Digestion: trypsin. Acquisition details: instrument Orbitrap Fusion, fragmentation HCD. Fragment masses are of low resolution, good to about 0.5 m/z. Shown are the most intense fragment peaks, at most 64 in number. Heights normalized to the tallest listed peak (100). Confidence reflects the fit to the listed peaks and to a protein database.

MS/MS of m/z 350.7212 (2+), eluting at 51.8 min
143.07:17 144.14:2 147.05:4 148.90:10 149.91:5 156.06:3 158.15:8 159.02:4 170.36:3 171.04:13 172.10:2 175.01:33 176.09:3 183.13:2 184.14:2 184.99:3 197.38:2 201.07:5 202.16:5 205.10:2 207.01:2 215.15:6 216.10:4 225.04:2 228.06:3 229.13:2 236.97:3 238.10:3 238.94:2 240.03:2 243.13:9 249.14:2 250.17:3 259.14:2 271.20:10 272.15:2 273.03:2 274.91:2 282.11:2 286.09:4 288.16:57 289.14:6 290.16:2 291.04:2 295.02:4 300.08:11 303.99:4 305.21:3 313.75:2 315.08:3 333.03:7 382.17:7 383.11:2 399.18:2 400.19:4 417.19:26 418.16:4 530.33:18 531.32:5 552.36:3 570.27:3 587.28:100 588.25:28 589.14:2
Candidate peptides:
1. IGKNIGV	about even, 40%
Fragment matches:
| m/z | ion |
|---|---|
| 143.07 | a2 |
| 171.04 | b2 |
| 175.01 | y2 |
| 271.20 | a3 |
| 282.11 | b3-NH3 |
| 288.16 | y3 |
| 530.33 | y5 |
| 531.32 | y5 iso1 |
| 570.27 | y6-NH3 |
| 587.28 | y6 |
| 588.25 | y6 iso1 |